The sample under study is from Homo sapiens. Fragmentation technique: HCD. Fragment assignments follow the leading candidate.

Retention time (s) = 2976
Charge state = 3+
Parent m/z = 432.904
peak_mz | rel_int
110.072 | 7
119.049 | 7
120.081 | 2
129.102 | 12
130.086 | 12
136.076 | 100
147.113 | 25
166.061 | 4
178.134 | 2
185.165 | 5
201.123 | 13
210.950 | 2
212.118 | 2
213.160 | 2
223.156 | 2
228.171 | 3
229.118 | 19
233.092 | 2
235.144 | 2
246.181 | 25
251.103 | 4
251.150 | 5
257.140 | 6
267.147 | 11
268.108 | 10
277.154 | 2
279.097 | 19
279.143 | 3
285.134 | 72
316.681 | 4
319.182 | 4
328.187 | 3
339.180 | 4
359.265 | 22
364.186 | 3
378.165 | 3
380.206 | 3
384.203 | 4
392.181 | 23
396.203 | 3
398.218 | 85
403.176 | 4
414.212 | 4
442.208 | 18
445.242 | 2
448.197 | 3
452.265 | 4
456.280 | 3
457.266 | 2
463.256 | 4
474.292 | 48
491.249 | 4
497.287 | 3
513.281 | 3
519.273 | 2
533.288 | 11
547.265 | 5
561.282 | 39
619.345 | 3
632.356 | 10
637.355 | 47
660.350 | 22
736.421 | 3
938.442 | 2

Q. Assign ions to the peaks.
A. imm(H) 110.072 | imm(F) 120.081 | y1-H2O 129.102 | y1-NH3 130.086 | imm(Y) 136.076 | y1 147.113 | int(LV-CO) 185.165 | int(DL-CO) 201.123 | int(LV) 213.160 | int(HI-CO) 223.156 | y2-H2O 228.171 | int(DL) 229.118 | y2 246.181 | int(YD-CO) 251.103 | int(HI) 251.150 | a2 257.140 | int(IY) 277.154 | int(YD) 279.097 | b2 285.134 | y5++ 319.182 | int(DLV) 328.187 | y3 359.265 | int(VYD) 378.165 | b3-H2O 380.206 | int(YDL) 392.181 | b3 398.218 | int(HIY) 414.212 | y4-H2O 456.280 | y4-NH3 457.266 | y4 474.292 | int(VYDL) 491.249 | int(HIYV) 513.281 | a4 533.288 | b4 561.282 | y5-H2O 619.345 | a5 632.356 | y5 637.355 | b5 660.350 | y6 736.421 | b7 938.442

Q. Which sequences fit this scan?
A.
* FHIYVYDLVK	99%

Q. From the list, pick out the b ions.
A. b2, b3, b4, b5 and b7.